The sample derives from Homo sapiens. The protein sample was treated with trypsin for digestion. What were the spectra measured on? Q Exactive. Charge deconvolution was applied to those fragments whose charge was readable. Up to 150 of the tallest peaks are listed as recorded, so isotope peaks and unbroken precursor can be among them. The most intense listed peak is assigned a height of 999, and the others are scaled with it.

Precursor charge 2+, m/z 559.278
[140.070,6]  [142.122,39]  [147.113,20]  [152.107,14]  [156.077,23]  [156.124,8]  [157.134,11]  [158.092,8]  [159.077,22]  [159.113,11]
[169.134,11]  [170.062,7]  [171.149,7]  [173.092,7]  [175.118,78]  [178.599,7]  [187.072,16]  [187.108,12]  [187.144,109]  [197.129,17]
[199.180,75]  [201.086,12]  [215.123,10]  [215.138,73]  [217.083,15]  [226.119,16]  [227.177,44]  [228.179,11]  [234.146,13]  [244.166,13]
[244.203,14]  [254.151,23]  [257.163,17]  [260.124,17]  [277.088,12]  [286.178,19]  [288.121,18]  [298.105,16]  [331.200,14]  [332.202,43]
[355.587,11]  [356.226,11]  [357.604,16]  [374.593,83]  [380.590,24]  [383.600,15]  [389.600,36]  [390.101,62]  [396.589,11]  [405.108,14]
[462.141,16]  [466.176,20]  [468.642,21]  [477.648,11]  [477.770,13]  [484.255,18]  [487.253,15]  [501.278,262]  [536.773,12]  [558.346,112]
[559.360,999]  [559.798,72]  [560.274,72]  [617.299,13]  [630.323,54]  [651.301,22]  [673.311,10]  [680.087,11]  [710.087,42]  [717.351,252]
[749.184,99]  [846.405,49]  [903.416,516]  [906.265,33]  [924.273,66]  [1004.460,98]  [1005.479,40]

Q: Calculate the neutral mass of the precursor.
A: Computed: 1116.541 Da. Method: (m/z − 1.00728) × 2.

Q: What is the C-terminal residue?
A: R (arginine).

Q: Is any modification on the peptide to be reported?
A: No, there is none to report.

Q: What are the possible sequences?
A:
- LTGESEPQTR [high, 99%]

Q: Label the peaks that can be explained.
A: 158.092 y1-NH3, 159.077 int TG, 175.118 y1, 187.072 int GE, 187.144 a2, 197.129 b2-H2O, 215.138 b2, 217.083 int ES, 226.119 int PQ, 244.166 a3, 254.151 b3-H2O, 288.121 int TGE, 484.255 y4-NH3, 501.278 y4, 630.323 y5, 717.351 y6, 903.416 y8, 1004.460 y9